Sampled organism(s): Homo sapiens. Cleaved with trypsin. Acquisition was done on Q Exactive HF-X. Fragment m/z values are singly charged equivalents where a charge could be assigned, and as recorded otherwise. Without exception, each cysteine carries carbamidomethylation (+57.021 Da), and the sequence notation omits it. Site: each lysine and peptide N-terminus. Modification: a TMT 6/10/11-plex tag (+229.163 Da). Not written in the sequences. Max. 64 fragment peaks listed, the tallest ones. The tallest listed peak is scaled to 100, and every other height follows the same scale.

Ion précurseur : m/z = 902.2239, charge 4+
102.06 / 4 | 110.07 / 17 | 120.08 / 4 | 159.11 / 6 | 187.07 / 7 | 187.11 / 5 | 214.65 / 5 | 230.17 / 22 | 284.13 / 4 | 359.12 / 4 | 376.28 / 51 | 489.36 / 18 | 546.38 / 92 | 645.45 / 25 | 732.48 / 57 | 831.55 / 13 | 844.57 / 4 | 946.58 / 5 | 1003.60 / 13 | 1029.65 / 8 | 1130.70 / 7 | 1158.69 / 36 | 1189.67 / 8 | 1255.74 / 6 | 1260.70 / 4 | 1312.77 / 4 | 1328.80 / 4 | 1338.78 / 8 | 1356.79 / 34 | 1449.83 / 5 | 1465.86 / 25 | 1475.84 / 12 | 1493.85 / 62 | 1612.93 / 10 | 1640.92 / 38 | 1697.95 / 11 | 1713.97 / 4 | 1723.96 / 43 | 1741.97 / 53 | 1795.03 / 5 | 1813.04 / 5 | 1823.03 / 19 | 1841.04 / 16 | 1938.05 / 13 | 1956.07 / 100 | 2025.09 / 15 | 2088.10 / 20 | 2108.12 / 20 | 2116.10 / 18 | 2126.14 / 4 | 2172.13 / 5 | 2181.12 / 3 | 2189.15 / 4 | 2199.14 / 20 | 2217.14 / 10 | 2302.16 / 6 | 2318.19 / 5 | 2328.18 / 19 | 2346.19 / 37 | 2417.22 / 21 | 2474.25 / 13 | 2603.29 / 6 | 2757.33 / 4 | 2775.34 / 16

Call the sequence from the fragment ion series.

The precursor is at m/z 902.2239, its charge is 4+, and its neutral mass is 3604.866 Da.

The y-ion series, read from the C-terminus, with a start of 19.018 (water plus a proton):
y1 376.28: +357.26 = K(+229.16)
y2 489.36: +113.08 = L/I
y3 546.38: +57.02 = G
y4 645.45: +99.07 = V
y5 732.48: +87.03 = S
y6 831.55: +99.07 = V
y7 946.58: +115.03 = D
y8 1003.60: +57.02 = G
y(n) 1189.67: +186.07 = tentatively W, or A + D, or E + G, order unknown
y(n) 1260.70: +71.03 = A
From the final y ion to the whole peptide (MH+): 2345.17 = a stretch of undetermined residues

b ions, from the N-terminus, starting at a proton (1.007):
b(n) 844.57: +843.56 = a stretch of undetermined residues
b(n) 1029.65: +185.08 = tentatively A + N, or G + Q, order unknown
b(n) 1158.69: +129.04 = E
b(n) 1255.74: +97.05 = P
b(n) 1356.79: +101.05 = T
b(n) 1493.85: +137.06 = H
b(n) 1640.92: +147.07 = F
b(n) 1741.97: +101.05 = T
b(n) 1841.04: +99.07 = V
b(n) 1956.07: +115.03 = D
b(n) 2116.10: +160.03 = C(+57.02)
b(n) 2217.14: +101.04 = T
b(n) 2346.19: +129.05 = E
b(n) 2417.22: +71.03 = A
b(n) 2474.25: +57.03 = G
b(n) 2603.29: +129.04 = E
b(n) 2775.34: +172.05 = tentatively D + G, order unknown

Result: [843.56][185.08]EPTHFTVDCTEAGEGDVSVGLK, incomplete where a mass is shown. Each L may be isoleucine.

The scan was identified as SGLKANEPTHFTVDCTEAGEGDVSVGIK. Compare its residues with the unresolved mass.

(tmt)-SGLK(tmt) accounts for the 843.56 gap (calc. 843.558).
AN accounts for the 185.08 gap (calc. 185.080).
Calculated mass 3604.865 Da; observed 3604.866 Da.

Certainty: 0.99
Assigned peaks:
ion	m/z
y1 +K	376.28
y2 +I	489.36
y3 +G	546.38
y4 +V	645.45
y5 +S	732.48
y6 +V	831.55
y7 +D	946.58
y8 +G	1003.60
y10 +GE	1189.67
y11 +A	1260.70
b4	844.57
b6 +AN	1029.65
b7 +E	1158.69
b8 +P	1255.74
b9 +T	1356.79
b10 +H	1493.85
b11 +F	1640.92
b12 +T	1741.97
b13 +V	1841.04
b14 +D	1956.07
b15 +C	2116.10
b16 +T	2217.14
b17 +E	2346.19
b18 +A	2417.22
b19 +G	2474.25
b20 +E	2603.29
b22 +GD	2775.34
b9-H2O	1338.78
b10-H2O	1475.84
b12-H2O	1723.96
b13-H2O	1823.03
b14-H2O	1938.05
b16-H2O	2199.14
b17-H2O	2328.18
b22-H2O	2757.33
a7	1130.70
a9	1328.80
a10	1465.86
a11	1612.93
a12	1713.97
a13	1813.04
a15	2088.10
a16	2189.15
a17	2318.19
internal VS-CO	159.11
internal GE	187.07
internal VS	187.11
internal GEGD	359.12
E immonium	102.06
H immonium	110.07
F immonium	120.08
tag ion	230.17